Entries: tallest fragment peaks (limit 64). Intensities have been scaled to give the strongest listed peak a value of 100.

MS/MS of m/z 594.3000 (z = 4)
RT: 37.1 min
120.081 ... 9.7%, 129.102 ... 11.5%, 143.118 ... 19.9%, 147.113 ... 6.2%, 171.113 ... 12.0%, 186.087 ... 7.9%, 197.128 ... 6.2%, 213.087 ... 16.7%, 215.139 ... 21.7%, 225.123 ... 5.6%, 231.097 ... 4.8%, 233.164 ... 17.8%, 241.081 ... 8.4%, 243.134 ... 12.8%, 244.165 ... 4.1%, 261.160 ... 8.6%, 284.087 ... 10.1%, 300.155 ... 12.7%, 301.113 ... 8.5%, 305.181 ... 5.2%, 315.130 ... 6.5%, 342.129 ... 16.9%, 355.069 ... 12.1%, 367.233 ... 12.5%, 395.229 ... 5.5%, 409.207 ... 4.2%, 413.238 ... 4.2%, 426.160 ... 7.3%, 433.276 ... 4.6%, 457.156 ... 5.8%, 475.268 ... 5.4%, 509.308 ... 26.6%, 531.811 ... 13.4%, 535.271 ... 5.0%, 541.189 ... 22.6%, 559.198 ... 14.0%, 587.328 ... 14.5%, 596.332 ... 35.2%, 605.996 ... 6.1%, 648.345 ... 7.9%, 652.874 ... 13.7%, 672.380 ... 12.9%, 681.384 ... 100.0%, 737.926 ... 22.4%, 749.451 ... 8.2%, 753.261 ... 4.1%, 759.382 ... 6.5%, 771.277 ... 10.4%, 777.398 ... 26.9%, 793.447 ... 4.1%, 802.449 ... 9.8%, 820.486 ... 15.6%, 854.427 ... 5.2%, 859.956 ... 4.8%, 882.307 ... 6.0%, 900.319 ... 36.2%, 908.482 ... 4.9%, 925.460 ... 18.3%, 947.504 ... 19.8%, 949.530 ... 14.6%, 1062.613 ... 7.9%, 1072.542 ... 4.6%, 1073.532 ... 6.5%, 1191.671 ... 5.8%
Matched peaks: 147.113 = y1 +K; 305.181 = y3 +SA; 433.276 = y4 +K; 749.451 = y7 +TSK; 820.486 = y8 +A; 949.530 = y9 +E; 475.268 = y9++; 1062.613 = y10 +L; 531.811 = y10++; 596.332 = y11++ +E; 652.874 = y12++ +I; 681.384 = y13++ +G; 737.926 = y14++ +I; 802.449 = y15++ +E; 859.956 = y16++ +D; 908.482 = y17++ +P; 605.996 = y17+++; 559.198 = b5; 771.277 = b7 +PD; 900.319 = b8 +E; 129.102 = y1-H2O; 587.328 = y11-H2O++; 672.380 = y13-H2O++; 793.447 = y15-H2O++; 241.081 = b2-H2O; 426.160 = b4-H2O; 541.189 = b5-H2O; 753.261 = b7-H2O; 882.307 = b8-H2O; 231.097 = a2; 143.118 = int IG-CO; 171.113 = int IG; 186.087 = int GQ; 213.087 = int DP; 215.139 = int EI-CO; 225.123 = int EI-H2O; 243.134 = int EI; 300.155 = int EIG; 301.113 = int GQD; 315.130 = int EGQ; 342.129 = int PDE; 413.238 = int EIGI; 457.156 = int DPDE
Sequences that fit:
1. EEGQDPDEIGIELEATSKKSAK - 0.90
Mass error: +6.8 ppm
Source protein: Scaffold attachment factor B2 (SAFB2, Q14151)
Species: Homo sapiens
Measured neutral mass: 2373.171 Da

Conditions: Taxonomy: Homo sapiens. Proteolysis: trypsin. The fragments were produced by HCD.